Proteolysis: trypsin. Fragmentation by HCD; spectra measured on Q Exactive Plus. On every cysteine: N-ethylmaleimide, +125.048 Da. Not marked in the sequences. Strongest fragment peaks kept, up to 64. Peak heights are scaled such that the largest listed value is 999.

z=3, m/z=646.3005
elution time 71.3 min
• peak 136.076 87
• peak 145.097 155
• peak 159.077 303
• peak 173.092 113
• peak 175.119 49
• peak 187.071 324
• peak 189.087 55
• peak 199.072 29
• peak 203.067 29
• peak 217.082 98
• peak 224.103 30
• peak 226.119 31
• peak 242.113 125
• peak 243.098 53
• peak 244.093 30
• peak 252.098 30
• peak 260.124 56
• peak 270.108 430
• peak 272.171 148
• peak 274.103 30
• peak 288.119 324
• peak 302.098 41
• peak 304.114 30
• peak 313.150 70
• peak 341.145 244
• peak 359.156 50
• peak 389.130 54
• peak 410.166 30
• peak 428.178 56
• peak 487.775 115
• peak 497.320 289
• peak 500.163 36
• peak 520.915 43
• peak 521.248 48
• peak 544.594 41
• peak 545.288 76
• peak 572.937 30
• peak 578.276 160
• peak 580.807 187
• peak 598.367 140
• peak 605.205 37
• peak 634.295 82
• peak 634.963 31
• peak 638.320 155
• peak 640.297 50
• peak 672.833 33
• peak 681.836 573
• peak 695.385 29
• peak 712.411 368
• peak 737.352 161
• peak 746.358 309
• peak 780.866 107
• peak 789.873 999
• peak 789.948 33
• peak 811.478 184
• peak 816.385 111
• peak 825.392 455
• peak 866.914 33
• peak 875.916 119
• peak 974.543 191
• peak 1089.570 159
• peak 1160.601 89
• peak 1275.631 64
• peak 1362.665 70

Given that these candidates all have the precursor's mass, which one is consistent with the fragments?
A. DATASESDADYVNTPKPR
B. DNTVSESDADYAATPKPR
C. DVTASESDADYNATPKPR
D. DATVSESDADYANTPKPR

A, i.e. DATASESDADYVNTPKPR.

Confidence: firm
Assigned peaks: 175.12 [y1] | 272.17 [y2] | 497.32 [y4] | 598.37 [y5] | 712.41 [y6] | 811.48 [y7] | 974.54 [y8] | 487.78 [y8^2] | 1089.57 [y9] | 545.29 [y9^2] | 1160.60 [y10] | 580.81 [y10^2] | 1275.63 [y11] | 638.32 [y11^2] | 1362.67 [y12] | 681.84 [y12^2] | 746.36 [y13^2] | 789.87 [y14^2] | 825.39 [y15^2] | 875.92 [y16^2] | 187.07 [b2] | 288.12 [b3] | 359.16 [b4] | 695.39 [y6-NH3] | 672.83 [y12-H2O^2] | 737.35 [y13-H2O^2] | 780.87 [y14-H2O^2] | 816.39 [y15-H2O^2] | 866.91 [y16-H2O^2] | 270.11 [b3-H2O] | 341.15 [b4-H2O] | 428.18 [b5-H2O] | 159.08 [a2] | 260.12 [a3] | 640.30 [p-H2O^3] | 145.10 [int AT-CO] | 173.09 [int AT] | 189.09 [int SE-CO] | 199.07 [int SE-H2O] | 203.07 [int SD] | 217.08 [int SE] | 274.10 [int SDA] | 302.10 [int DAD] | 304.11 [int SES] | 313.15 [int NTP] | 389.13 [int SDAD] | 136.08 [Y immonium]